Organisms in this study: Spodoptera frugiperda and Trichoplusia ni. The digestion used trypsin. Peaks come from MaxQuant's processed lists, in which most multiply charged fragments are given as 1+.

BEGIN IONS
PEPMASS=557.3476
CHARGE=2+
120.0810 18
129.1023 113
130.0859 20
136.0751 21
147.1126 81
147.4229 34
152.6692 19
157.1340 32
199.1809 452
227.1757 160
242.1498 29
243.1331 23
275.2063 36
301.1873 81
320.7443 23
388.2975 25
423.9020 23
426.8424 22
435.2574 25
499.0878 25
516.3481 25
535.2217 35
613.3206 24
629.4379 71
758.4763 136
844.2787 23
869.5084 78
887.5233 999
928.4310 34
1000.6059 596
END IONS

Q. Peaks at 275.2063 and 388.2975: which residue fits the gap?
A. Subtraction gives 113.0912, which matches the residue mass of leucine or isoleucine (L/I) (113.0841).

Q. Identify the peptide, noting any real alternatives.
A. ILEELQLKK
Conf.: 99%
Alternatives: -

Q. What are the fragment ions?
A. 129.1023 -> y1-H2O, 130.0859 -> y1-NH3, 147.1126 -> y1, 199.1809 -> a2, 227.1757 -> b2, 242.1498 -> int(LQ), 243.1331 -> int(LE), 275.2063 -> y2, 388.2975 -> y3, 435.2574 -> y7-H2O^2+, 516.3481 -> y4, 629.4379 -> y5, 758.4763 -> y6, 869.5084 -> y7-H2O, 887.5233 -> y7, 1000.6059 -> y8

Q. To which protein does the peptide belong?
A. SOSS complex subunit C homolog B (LOC126912153, A0A9R0E419, Spodoptera frugiperda), residues 17 to 25 (other genes whose proteins hold it: 1).

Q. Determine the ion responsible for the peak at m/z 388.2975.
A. m/z 388.2975 is due to y3, that is, the last 3 residues (LKK), charge 1+.

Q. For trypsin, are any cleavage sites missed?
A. 1 in total, after K8.